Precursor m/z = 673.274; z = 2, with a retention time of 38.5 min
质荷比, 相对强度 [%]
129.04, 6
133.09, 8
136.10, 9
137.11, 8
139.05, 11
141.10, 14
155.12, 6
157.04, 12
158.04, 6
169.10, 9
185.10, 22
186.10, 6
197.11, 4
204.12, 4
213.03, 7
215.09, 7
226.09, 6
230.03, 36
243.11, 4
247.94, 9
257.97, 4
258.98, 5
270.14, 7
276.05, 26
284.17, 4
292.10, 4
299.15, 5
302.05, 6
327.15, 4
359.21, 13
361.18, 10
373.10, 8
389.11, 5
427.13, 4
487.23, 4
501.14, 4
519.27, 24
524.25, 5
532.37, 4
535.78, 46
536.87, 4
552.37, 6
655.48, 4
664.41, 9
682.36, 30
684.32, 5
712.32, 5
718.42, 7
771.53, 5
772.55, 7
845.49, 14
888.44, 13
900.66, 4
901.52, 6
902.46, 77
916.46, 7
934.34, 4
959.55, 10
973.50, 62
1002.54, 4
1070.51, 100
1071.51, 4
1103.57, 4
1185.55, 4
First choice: C[+57.0215]DPAGYYC[+57.0215]GFK[+8.0142], very strong
Mods: carbamidomethylation on C1, carbamidomethylation on C8 and a heavy SILAC label on K11
Molecular formula: C53[13C]6H80N12[15N]2O18S2
Calculated monoisotopic mass: 1344.5358 Da
Bonds covered: 9 of 10
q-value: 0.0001
Protein match: Proteasome subunit alpha type-6 (PSMA6, P60900)
Protein positions: 154-164
Peak annotations:
y_1: 155.12
y_3: 359.21
y_4: 519.27
y_5: 682.36
y_6: 845.49
y_7: 902.46
y_8: 973.50
y_8 2+: 487.23
y_9: 1070.51
y_9 2+: 535.78
y_10: 1185.55
b_2: 276.05
b_3: 373.10
b_5: 501.14
y_2-H2O: 284.17
a_1: 133.09
imm Y: 136.10
y_9 isotope: 1071.51

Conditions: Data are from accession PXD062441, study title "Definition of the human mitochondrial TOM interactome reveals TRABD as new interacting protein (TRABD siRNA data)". Derived from Homo sapiens. Sample details: strain: HEK293 Flp-In T-REx; material: whole cell lysate; medium: SILAC DMEM high glucose with 10% dialyzed FBS; time: 72 h after siRNA transfection; silac mix: TRABD siRNA versus non-targeting siRNA. Proteolytic enzyme: trypsin. The peptide ions were fragmented by HCD; the mass spectrometer was Orbitrap Ascend. Fragment tolerance: 0.5 m/z.